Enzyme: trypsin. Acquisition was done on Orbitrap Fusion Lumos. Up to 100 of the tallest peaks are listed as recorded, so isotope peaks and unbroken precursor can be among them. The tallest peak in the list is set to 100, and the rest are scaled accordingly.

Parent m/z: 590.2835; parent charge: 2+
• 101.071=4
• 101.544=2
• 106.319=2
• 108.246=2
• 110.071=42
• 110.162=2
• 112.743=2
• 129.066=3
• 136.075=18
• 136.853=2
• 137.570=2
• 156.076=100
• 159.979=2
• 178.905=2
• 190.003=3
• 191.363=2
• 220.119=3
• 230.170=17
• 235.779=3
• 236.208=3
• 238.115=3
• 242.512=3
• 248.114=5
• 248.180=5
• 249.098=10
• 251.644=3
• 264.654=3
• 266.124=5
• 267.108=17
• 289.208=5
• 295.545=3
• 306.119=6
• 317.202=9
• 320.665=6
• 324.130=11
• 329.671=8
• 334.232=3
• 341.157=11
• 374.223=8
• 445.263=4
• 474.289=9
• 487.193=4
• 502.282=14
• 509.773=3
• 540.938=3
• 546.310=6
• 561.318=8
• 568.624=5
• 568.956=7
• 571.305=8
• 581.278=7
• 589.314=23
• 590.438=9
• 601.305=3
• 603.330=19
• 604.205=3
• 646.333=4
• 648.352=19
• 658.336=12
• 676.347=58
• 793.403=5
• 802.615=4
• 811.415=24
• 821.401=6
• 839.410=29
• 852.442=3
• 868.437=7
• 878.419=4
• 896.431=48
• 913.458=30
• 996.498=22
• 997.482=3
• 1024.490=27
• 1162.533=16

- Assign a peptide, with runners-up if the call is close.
  [+229.1629]-SGQSSYGQH
ID confidence: 0.99
Next best: none

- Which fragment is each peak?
  immonium Q (101.071), immonium H (110.071), immonium Y (136.075), y(1) (156.076), tag ion (230.170), y(2)-H2O (266.124), y(2)-NH3 (267.108), a(1) (289.208), b(1) (317.202), y(3)-NH3 (324.130), y(3) (341.157), b(2) (374.223), a(3) (474.289), y(4)-NH3 (487.193), b(3) (502.282), b(4)-H2O (571.305), precursor-H2O^2 (581.278), a(5) (648.352), b(5)-H2O (658.336), b(5) (676.347), a(6) (811.415), b(6)-H2O (821.401), b(6) (839.410), a(7) (868.437), b(7)-H2O (878.419), b(7) (896.431), a(8) (996.498), b(8) (1024.490)

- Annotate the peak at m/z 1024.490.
  The peak at m/z 1024.490 is b(8): the first 8 residues (SGQSSYGQ), charge 1+.